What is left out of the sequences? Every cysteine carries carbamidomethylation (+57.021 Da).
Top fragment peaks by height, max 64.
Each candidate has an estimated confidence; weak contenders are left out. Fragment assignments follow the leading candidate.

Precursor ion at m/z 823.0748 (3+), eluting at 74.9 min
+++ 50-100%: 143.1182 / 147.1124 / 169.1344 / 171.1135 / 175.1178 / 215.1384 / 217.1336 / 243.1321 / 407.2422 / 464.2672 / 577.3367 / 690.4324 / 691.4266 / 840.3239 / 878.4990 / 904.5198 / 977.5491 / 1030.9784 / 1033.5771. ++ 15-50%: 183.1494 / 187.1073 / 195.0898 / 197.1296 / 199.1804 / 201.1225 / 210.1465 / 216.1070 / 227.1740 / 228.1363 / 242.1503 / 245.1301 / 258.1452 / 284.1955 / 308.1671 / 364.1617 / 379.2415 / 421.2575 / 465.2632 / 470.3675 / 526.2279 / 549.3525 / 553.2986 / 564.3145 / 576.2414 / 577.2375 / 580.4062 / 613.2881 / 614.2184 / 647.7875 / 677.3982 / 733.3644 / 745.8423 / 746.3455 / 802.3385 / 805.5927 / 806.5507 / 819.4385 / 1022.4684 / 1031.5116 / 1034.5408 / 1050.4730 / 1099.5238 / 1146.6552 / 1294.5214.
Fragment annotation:
147.1124 y1 +K
364.1617 y3 +GC
576.2414 y5 +PD
1294.5214 y11
647.7875 y11^2
745.8423 y13^2 +PV
1030.9784 y19^2
1099.5238 y20^2 +H
171.1135 b2 +AV
407.2422 b4 +VH
464.2672 b5 +G
577.3367 b6 +I
690.4324 b7 +L
878.4990 b9 +MG
977.5491 b10 +V
1022.4684 y19-NH3^2
143.1182 a2
379.2415 a4
549.3525 a6
284.1955 internal GIL
421.2575 internal HGIL
746.3455 y13^2 isotope
ID: AVVHGILMGVPVPFPIPEPDGCK, carrying a calcium ion in place of two protons (+37.947 Da) at an undetermined site
Assignment confidence: 90%
Protein: NPC intracellular cholesterol transporter 2 (NPC2, P61916) | Position in protein: 72-94 | Taxon: Homo sapiens | Precursor neutral mass: 2466.203 Da

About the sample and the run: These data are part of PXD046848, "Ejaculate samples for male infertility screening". The specimen is from Homo sapiens. Sample details: material: seminal plasma; clinical group: healthy normozoospermic fertile. The sample was digested using trypsin. The experiment used Q Exactive HF as its mass spectrometer.